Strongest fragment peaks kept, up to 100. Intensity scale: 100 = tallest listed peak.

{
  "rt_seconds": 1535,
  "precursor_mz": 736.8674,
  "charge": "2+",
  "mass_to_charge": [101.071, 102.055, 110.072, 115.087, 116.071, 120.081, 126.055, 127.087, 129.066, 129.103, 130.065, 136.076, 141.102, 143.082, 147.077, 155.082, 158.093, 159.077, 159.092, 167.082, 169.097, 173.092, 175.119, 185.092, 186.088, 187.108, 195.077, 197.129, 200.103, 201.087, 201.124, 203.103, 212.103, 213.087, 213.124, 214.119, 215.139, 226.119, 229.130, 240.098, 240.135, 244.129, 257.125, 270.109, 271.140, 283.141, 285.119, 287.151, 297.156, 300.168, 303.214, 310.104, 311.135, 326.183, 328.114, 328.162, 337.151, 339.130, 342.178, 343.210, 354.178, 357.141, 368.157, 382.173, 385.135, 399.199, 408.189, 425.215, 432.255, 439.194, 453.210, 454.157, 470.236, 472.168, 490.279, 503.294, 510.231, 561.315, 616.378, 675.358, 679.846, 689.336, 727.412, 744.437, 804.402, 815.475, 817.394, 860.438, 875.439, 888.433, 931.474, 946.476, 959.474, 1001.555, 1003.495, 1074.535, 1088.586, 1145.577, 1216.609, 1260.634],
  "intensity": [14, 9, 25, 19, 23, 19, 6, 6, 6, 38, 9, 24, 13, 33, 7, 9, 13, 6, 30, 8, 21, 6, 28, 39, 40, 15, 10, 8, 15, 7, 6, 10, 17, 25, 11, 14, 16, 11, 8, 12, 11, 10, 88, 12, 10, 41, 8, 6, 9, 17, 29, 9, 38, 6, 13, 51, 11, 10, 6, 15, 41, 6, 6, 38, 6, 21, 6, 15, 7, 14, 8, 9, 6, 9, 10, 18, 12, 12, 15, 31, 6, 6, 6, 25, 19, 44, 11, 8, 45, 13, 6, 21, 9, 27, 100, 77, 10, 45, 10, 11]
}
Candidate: AANAAAGAAENAFRAP - near certain, 99%
Mods: none
Theoretical neutral mass: 1471.7168 Da
Mass error: +2.3 ppm
Explained intensity: 52%
Bond coverage: 14 of 15
Protein match: Secretory carrier-associated membrane protein 3 (SCAMP3, O14828)
Protein's organism: Homo sapiens
Observed mass: 1471.720 Da
Residues whose order the peaks leave open: none
Matched peaks:
int AG-CO	101.071
Imm-E	102.055
a2+	115.087
y1+	116.071
Imm-F	120.081
int AG	129.066
b2+	143.082
int AN-CO	158.093
y2-H2O+	169.097
int AE-CO	173.092
int AN	186.088
y2+	187.108
int AAG	200.103
int AE	201.087
int AAA	214.119
a3+	229.130
b3-NH3+	240.098
b3+	257.125
int AAAG	271.140
a4+	300.168
b4-NH3+	311.135
y3-NH3+	326.183
b4+	328.162
y3+	343.210
b5-NH3+	382.173
b5+	399.199
b6-NH3+	453.210
b6+	470.236
y4+	490.279
b7-NH3+	510.231
y5+	561.315
y6+	675.358
y7+	804.402
y8+	875.439
y9+	946.476
y10+	1003.495
y11+	1074.535
y12+	1145.577
y13+	1216.609

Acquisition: Taxonomy: Homo sapiens. Conditions of this sample: strain: EBV-transformed B-lymphoblastoid cell line; material: cells; medium: RPMI with 10% fetal calf serum; extract: HLA-DQ bound peptides, anti-DQ affinity purification and acid elution; method: nano-LC C18, Q Exactive data-dependent acquisition, positive mode. How were the ions fragmented? By HCD.